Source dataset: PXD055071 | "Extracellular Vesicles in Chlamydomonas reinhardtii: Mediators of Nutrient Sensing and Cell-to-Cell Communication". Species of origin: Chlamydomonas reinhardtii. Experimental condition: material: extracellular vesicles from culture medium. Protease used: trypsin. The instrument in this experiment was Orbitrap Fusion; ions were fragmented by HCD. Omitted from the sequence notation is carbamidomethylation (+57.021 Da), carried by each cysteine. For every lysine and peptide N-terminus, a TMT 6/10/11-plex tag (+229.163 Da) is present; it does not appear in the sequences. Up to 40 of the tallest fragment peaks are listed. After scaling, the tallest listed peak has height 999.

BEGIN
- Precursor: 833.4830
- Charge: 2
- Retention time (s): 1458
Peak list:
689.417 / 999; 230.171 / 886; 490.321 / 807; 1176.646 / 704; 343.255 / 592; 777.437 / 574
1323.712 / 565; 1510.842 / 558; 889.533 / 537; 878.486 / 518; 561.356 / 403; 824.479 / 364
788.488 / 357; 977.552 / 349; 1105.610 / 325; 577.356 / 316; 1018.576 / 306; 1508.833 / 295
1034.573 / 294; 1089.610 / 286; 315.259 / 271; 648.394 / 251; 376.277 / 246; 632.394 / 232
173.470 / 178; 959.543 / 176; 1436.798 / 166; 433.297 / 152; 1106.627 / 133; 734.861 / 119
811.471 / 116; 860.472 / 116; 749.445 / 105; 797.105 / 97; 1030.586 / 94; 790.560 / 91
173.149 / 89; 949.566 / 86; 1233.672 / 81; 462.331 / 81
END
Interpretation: LFSAETVGAAGGK (confidence 0.99)
Precursor mass error: +0.7 ppm; Matched intensity: 84%; Cleavages seen: 12 of 12; Precursor neutral mass: 1664.951 Da
Peak identities: 689.417 [y6] | 230.171 [intact tag] | 490.321 [b2] | 1176.646 [b10] | 343.255 [b1] | 777.437 [b5] | 1323.712 [y12] | 889.533 [y8] | 878.486 [b6] | 561.356 [y4] | 824.479 [p-H2O^2+] | 788.488 [y7] | 977.552 [b7] | 1105.610 [b9] | 577.356 [b3] | 1018.576 [y9] | 1034.573 [b8] | 1089.610 [y10] | 315.259 [a1] | 648.394 [b4] | 376.277 [y1] | 632.394 [y5] | 959.543 [b7-H2O] | 433.297 [y2] | 860.472 [b6-H2O] | 749.445 [a5] | 1233.672 [b11] | 462.331 [a2]